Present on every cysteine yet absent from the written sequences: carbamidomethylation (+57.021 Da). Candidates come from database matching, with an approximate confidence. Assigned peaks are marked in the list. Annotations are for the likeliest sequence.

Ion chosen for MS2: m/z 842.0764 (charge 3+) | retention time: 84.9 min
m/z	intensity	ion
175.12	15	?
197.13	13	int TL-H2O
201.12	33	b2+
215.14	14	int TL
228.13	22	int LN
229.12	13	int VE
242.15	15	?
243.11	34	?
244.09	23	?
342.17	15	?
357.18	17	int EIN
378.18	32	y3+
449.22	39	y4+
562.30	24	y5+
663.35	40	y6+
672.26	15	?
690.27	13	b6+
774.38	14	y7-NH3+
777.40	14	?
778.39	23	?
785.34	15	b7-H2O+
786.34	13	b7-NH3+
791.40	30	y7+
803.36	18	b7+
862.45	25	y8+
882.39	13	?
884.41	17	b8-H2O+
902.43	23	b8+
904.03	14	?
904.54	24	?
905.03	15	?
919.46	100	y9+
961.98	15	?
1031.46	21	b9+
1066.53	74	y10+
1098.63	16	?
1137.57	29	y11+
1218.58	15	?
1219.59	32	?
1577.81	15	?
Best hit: SLNDMELVEINEAFGAQTLACAK
Probability correct: 99%
Modified residues: only the fixed ones
Elemental formula: C107H174N28O38S2
Theoretical neutral mass: 2523.1985 Da
Intensity explained: 67%
Bonds covered: 14 of 22
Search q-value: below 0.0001
Protein match: Uncharacterized protein (100115937, A0A7M7GG25)
Position in protein: 312-334
Observed mass: 2523.207 Da

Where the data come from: The biological material was derived from Nasonia vitripennis. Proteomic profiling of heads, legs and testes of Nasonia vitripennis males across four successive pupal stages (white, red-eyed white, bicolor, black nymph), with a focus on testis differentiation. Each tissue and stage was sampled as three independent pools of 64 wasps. Cleaved with trypsin. The mass spectrometer was Q Exactive HF.